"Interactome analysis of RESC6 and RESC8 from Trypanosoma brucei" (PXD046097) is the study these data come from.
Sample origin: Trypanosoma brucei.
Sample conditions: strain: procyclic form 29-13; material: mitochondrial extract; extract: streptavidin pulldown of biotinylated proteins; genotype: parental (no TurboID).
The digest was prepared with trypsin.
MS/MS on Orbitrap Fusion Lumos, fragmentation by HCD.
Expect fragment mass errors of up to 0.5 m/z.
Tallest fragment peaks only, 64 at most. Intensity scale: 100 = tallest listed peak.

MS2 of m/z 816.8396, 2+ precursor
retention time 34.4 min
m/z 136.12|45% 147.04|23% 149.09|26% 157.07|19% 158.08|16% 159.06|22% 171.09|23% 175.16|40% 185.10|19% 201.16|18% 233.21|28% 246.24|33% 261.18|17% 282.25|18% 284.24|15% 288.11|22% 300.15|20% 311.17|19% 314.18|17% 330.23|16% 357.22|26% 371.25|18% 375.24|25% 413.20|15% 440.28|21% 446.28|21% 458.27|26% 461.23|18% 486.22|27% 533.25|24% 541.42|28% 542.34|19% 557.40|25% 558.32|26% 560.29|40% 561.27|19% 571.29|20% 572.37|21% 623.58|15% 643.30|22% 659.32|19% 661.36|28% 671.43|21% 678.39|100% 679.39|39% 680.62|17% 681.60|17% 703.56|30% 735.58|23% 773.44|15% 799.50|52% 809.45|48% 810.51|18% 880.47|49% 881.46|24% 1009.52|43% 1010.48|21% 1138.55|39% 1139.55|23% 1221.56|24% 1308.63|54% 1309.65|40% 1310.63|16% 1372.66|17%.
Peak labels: 175.16 y(1), 233.21 a(2), 261.18 b(2), 330.23 b(3)-H2O, 643.30 y(10) 2+, 661.36 y(5)-NH3, 678.39 y(5), 679.39 y(5) M+1, 735.58 y(12) 2+, 809.45 y(6), 810.51 y(6) M+1, 880.47 y(7), 881.46 y(7) M+1, 1009.52 y(8), 1010.48 y(8) M+1, 1138.55 y(9), 1139.55 y(9) M+1, 1372.66 y(11)
Shortlist:
#1 YPSM[Oxidation]EEAMPENYR (prob. 0.99)
Error: +3.1 ppm
Share of listed intensity explained: 35%
Backbone bonds with an ion: 9 of 12
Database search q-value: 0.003
From protein: Pyruvate, phosphate dikinase (Tb11.02.4150, Q385E1)
Residues: 319-331
Neutral mass: 1631.665 Da
Order not fixed by the main ion series: P9-Y12